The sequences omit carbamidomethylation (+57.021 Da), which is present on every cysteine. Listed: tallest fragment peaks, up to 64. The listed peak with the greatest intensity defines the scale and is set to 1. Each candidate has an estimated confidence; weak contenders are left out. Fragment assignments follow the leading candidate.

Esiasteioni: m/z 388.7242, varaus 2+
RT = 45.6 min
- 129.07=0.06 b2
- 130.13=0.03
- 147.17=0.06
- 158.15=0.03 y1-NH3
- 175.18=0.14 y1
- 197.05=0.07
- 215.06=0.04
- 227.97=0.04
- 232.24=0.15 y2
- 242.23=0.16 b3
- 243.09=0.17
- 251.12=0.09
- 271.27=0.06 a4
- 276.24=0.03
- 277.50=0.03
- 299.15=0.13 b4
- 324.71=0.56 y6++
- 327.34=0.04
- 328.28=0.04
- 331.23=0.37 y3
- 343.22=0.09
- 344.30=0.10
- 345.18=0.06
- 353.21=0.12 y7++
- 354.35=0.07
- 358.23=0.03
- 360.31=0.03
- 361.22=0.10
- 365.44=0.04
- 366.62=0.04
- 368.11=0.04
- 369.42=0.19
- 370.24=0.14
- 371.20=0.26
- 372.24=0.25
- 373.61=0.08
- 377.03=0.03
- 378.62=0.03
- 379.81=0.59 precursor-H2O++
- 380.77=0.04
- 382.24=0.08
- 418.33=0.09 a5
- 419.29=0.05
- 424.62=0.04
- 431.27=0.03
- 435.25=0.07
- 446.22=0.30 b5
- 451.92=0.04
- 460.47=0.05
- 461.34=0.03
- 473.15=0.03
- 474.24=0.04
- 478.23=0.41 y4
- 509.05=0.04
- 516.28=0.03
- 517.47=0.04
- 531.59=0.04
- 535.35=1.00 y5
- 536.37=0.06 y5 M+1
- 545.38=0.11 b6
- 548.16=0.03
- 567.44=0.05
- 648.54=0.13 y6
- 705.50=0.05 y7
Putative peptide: AGLGFVGR
Estimated confidence: secure
PTMs: none
Elemental formula: C35H57N11O9
Calculated monoisotopic mass: 775.4341 Da
Share of listed intensity explained: 61%
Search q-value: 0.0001
Protein: Epoxyqueuosine reductase (queG, A0A0H3K983)
Protein positions: 147-154
Taxon: Staphylococcus aureus
Precursor neutral mass: 775.434 Da
Residues whose order the peaks leave open: none

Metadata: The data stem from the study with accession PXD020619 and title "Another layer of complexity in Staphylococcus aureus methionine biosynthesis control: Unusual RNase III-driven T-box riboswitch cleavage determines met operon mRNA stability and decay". Derived from Staphylococcus aureus subsp. aureus str. Newman. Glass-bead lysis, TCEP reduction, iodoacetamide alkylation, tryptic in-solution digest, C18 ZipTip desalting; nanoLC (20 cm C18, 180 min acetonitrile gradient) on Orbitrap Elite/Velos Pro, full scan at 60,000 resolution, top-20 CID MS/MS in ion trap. Recorded for this sample: strain: Newman; material: cells; medium: chemically defined medium without methionine; treatment: methionine addition after methionine deprivation; dose: 10 mM methionine; time: 240 min after methionine addition; method: Orbitrap Elite, label-free. The protease here was trypsin. The technique used to fragment the peptides was CID. Fragment m/z values are accurate only to about 0.5.